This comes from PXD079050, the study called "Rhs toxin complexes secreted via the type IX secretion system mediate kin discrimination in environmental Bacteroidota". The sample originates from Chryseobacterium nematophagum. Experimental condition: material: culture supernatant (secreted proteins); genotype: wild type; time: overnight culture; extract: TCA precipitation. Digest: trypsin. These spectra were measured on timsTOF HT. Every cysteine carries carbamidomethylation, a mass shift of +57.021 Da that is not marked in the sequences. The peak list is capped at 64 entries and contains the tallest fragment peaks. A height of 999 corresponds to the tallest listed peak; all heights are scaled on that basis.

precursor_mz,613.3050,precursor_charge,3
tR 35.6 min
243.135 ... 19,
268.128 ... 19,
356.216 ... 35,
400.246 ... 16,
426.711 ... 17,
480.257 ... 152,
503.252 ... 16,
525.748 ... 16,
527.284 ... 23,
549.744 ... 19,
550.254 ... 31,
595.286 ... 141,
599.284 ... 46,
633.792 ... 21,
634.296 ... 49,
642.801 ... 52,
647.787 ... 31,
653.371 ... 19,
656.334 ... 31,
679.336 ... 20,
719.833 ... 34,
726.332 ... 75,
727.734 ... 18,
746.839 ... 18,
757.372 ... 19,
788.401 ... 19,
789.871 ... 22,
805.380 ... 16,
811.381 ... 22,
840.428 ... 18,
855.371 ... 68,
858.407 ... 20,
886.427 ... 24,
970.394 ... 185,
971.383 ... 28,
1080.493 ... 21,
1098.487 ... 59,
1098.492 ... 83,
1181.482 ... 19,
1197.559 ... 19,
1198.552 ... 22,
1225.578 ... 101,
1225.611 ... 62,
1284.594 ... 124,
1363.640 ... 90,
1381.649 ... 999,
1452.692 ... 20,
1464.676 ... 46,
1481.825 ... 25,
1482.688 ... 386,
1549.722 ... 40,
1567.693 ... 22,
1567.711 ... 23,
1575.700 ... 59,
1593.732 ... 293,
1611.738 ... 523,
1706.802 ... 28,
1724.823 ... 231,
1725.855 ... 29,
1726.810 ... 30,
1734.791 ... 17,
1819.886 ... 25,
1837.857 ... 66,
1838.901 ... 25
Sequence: LIETPSVKDEMN[Deamidated]GTFR
Match confidence: high, 99%
Modified residues: deamidation on N12 | Monoisotopic mass: 1836.8928 Da | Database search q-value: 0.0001
Assignments:
* 243.135 = IE internal
* 356.216 = b3
* 480.257 = y4
* 527.284 = PSVKD internal
* 549.744 = y9^2+
* 595.286 = y5
* 599.284 = y10^2+
* 633.792 = y11-H2O^2+
* 634.296 = y11-NH3^2+
* 642.801 = y11^2+
* 726.332 = y6
* 855.371 = y7
* 970.394 = y8
* 1080.493 = y9-H2O
* 1098.487 = y9
* 1197.559 = y10
* 1198.552 = y10 M+1
* 1225.611 = b11-H2O
* 1284.594 = y11
* 1363.640 = y12-H2O
* 1381.649 = y12
* 1464.676 = y13-H2O
* 1482.688 = y13
* 1593.732 = y14-H2O
* 1611.738 = y14
* 1706.802 = y15-H2O
* 1724.823 = y15